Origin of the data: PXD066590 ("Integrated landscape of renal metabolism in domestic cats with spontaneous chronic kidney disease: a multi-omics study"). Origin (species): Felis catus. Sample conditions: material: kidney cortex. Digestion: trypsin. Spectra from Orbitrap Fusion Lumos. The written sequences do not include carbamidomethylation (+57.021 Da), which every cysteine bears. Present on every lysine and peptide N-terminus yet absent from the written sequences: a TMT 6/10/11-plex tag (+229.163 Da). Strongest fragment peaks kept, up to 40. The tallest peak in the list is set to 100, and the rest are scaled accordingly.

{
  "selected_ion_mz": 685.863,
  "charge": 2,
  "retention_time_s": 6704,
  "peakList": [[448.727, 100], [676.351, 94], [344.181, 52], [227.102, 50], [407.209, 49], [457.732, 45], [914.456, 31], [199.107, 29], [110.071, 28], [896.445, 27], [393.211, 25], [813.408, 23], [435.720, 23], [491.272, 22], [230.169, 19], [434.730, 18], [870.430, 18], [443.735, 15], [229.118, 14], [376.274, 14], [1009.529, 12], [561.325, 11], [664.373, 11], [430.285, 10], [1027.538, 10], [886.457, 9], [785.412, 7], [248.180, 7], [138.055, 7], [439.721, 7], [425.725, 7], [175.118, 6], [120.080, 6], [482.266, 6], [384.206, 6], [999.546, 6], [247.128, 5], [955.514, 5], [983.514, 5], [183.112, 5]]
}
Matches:
* SLMDHTIPEV 0.99
Modified residues: only the fixed ones
Formula: C57[13C]4H100N13[15N]O19S
Matched intensity: 75%
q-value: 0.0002
Protein: PDZ domain-containing protein (SDCBP, A0ABI7WBG1)
Location: 293-302
Taxon: Felis catus
Precursor neutral mass: 1369.711 Da
Order taken from the database: S1-L2, E9-V10
Fragment assignments:
- y2, 247.128
- y3, 344.181
- b2, 430.285
- b3, 561.325
- b4, 676.351
- b5, 813.408
- b5++, 407.209
- b6, 914.456
- b6++, 457.732
- b7, 1027.538
- y2-H2O, 229.118
- b6-H2O, 896.445
- b6-H2O++, 448.727
- b7-H2O, 1009.529
- a5, 785.412
- a6, 886.457
- a7, 999.546
- internal PE-CO, 199.107
- internal PE, 227.102
- Imm-H, 110.071
- whole tag, 230.169